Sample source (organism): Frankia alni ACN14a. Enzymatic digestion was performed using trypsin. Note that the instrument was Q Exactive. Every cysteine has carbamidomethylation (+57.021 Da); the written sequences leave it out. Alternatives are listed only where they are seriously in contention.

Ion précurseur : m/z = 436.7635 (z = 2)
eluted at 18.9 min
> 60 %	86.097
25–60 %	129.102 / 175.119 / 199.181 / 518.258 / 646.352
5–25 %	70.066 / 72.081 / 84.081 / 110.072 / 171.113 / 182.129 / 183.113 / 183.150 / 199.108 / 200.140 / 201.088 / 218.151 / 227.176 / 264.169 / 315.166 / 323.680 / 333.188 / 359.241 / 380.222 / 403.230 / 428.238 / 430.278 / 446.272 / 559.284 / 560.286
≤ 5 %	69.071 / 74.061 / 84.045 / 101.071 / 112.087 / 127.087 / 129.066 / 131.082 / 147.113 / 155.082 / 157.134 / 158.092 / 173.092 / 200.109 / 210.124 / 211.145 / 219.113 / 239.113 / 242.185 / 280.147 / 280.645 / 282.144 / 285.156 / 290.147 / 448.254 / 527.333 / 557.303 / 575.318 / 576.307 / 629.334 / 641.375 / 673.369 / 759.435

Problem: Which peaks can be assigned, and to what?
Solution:
Imm-L/I 86.097
a2+ 199.181
y5+ 646.352
y1+ 175.119
y4+ 518.258
y5++ 323.680
y3+ 403.230
b2+ 227.176
y5-NH3++ 315.166
y6++ 380.222
Imm-K-NH3 84.081
internal LK 242.185
y6+ 759.435
y1-NH3+ 158.092
Imm-R-NH3 112.087
y2+ 290.147

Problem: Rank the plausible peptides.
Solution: ILKDLDR
Estimated confidence: high
Next best: none close

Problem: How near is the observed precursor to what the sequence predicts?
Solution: m/z (calc) = 436.7636; error = -0.3 ppm.

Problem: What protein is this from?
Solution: tRNA(Ile)-lysidine synthase (hpt, Q0RBH6), residues 528 to 534.

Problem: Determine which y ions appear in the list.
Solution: y1, y2, y3, y4, y5 and y6.